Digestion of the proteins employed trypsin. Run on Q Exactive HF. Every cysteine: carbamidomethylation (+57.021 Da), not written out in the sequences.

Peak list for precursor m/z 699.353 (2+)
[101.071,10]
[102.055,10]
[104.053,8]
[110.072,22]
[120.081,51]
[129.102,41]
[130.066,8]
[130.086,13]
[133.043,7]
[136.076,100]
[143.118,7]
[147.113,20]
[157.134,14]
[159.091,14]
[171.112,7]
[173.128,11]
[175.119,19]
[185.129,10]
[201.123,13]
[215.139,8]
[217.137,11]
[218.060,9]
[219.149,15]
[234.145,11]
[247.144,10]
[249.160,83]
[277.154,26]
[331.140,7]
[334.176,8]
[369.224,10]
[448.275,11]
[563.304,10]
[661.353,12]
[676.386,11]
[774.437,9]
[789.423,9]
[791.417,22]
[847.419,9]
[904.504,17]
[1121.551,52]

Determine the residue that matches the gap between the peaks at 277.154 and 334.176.
The step is 57.022; glycine (G) has residue mass 57.021 and matches it.

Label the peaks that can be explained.
y1 +K 147.11
y2 +S 234.15
y4 +TL 448.28
y5 +D 563.30
y6 +I 676.39
y7 +D 791.42
y8 +I 904.50
y10 +GC 1121.55
b2 +YL 277.15
b3 +G 334.18
y1-18 129.10
y1-17 130.09
a2 249.16
internal LG-28 143.12
internal LG 171.11
internal LS-28 173.13
internal LS 201.12
internal TL 215.14
internal GC 218.06
internal LGC 331.14
imm(C(cam)) 133.04
imm(Y) 136.08

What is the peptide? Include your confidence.
YLGCIDIDTLSK
Confidence in the match: 99%

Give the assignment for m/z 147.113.
Peak m/z 147.113 -> y1: the last residue (K), charge 1+.

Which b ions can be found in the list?
b2 and b3.

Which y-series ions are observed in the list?
y1, y2, y4, y5, y6, y7, y8 and y10.